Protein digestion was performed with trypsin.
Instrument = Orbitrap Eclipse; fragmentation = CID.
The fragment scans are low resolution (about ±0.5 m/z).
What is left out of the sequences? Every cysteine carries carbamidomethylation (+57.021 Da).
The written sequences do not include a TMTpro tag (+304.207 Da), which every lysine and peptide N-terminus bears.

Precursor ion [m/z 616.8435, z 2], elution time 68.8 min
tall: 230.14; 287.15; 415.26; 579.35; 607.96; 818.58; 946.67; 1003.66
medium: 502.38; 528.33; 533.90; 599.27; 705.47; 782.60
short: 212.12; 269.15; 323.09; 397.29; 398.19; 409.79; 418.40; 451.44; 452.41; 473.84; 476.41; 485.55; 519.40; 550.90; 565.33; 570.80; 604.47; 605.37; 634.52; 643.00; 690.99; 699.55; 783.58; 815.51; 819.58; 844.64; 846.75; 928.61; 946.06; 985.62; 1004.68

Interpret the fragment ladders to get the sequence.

For precursor m/z 616.8435 and charge 2+: neutral mass 1231.672 Da.

y fragments, read from the C-terminus, starting with one water and one proton (19.018):
y 230.14: +211.12 = possibly N + P (order not shown)
y 287.15: +57.01 = G
y 415.26: +128.11 = Q
y 528.33: +113.07 = L/I
y 599.27: +70.94 = A
Gap between the last y ion and the whole peptide (MH+): 633.41 = a stretch of undetermined residues

b ions: N-terminus first, starting mass one proton (1.007):
b1 418.40: +417.39 = L/I with the terminal +304.21
b2 519.40: +101.00 = T
b 705.47: +186.07 = possibly W, or A + D, or E + G, or S + V (order not shown)
b 818.58: +113.11 = L/I
b 946.67: +128.09 = Q
b 1003.66: +56.99 = G
Interval from the last b ion to the full peptide (MH+ less H2O): 211.01 = possibly N + P (order not shown)

Given the precursor mass, the b ion at 519.40 and the y ion at 599.27 break bonds that are 115.02 apart: D

What the steps support is LTDALQG<gap 211.12>; they leave the rest open. Read L as L or I.

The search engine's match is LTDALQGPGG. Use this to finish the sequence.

The gap of 211.12 is PGG, calculated 211.096.
The peptide's calculated mass is 1231.673 Da.

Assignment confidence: very high
Assigned peaks: 230.14: y3, 287.15: y4, 415.26: y5, 528.33: y6, 599.27: y7, 418.40: b1, 519.40: b2, 705.47: b4, 818.58: b5, 946.67: b6, 1003.66: b7, 212.12: y3-H2O, 269.15: y4-H2O, 397.29: y5-H2O, 398.19: y5-NH3, 502.38: b2-NH3, 928.61: b6-H2O, 985.62: b7-H2O, 607.96: prec-H2O²⁺, 819.58: b5 M+1, 1004.68: b7 M+1